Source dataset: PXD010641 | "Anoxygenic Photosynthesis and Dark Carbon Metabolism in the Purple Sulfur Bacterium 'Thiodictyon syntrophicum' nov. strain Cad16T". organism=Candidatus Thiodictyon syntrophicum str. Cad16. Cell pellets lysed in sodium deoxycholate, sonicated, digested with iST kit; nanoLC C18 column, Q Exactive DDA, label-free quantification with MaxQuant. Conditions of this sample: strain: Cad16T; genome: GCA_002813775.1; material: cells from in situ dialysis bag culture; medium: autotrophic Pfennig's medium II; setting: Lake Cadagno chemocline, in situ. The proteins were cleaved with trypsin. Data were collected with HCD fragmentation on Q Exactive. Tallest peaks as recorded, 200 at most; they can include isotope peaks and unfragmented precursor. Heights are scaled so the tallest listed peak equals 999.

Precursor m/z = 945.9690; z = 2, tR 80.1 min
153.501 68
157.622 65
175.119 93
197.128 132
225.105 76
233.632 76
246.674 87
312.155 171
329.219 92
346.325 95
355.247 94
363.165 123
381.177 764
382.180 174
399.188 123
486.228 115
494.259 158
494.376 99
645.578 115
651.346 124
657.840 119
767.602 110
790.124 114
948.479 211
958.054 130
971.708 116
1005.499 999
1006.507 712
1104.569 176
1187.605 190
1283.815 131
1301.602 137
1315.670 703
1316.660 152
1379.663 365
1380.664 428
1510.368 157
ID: DPVSIGAM(+15.99)VGPEAFTEVR
Probability correct: 0.90
Mods: oxidation on M8
Theoretical neutral mass: 1889.9193 Da
Error: +2.2 ppm
Intensity explained: 71%
Bonds covered: 8 of 17
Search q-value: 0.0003
Source protein: Pyruvate ferredoxin oxidoreductase (porA, A0A2K8U5B3)
Location: 201-218
Organism: Candidatus Thiodictyon
Observed mass: 1889.923 Da
Assigned peaks: 175.119 [y1 +R], 651.346 [y5], 948.479 [y8 +PEA], 1005.499 [y9 +G], 1104.569 [y10 +V], 1379.663 [y13 +GAM(+15.99)], 312.155 [b3 +DPV], 399.188 [b4 +S], 1187.605 [y11-CH4SO], 1315.670 [y13-CH4SO], 381.177 [b4-H2O], 494.259 [b5-H2O], 197.128 [PV internal], 382.180 [b4-H2O M+1], 1006.507 [y9 M+1], 1380.664 [y13 M+1]